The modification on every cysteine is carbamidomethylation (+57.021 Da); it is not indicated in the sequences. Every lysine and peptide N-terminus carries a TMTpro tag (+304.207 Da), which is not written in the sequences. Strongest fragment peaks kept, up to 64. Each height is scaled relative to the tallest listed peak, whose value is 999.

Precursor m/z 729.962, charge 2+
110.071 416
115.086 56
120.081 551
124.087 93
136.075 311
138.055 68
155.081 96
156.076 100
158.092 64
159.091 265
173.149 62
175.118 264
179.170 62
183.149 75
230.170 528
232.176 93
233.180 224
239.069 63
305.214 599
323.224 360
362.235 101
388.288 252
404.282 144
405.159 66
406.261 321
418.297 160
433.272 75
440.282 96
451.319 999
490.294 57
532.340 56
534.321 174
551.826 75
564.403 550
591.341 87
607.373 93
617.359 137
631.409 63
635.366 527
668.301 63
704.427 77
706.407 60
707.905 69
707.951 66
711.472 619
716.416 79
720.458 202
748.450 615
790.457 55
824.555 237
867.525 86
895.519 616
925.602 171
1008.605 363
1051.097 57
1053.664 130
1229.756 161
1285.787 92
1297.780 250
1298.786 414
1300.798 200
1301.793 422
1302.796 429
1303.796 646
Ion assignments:
- y1, 451.32
- y2, 564.40
- y3, 711.47
- y4, 824.56
- y5, 925.60
- y6, 1053.66
- b1, 406.26
- b2, 534.32
- b3, 635.37
- b4, 748.45
- b5, 895.52
- b6, 1008.61
- b3-H2O, 617.36
- a3, 607.37
- a4, 720.46
- a5, 867.53
- immonium F, 120.08
- tag ion, 305.21
Leading candidate: TQTIFLK
Match probability: 0.99
Next best: none close
PTMs: only the fixed ones; Formula: C56[13C]14H117N11[15N]4O17; Monoisotopic mass: 1457.9103 Da; Bonds covered: 6 of 6; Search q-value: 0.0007; Source protein: Myoferlin (MYOF, Q9NZM1); Residues: 813-819; Taxon: Homo sapiens; Stretches of unproven order: none

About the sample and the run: Taxonomy: Homo sapiens. Protein cleavage by trypsin. Which instrument and fragmentation? Orbitrap Exploris 480 and HCD.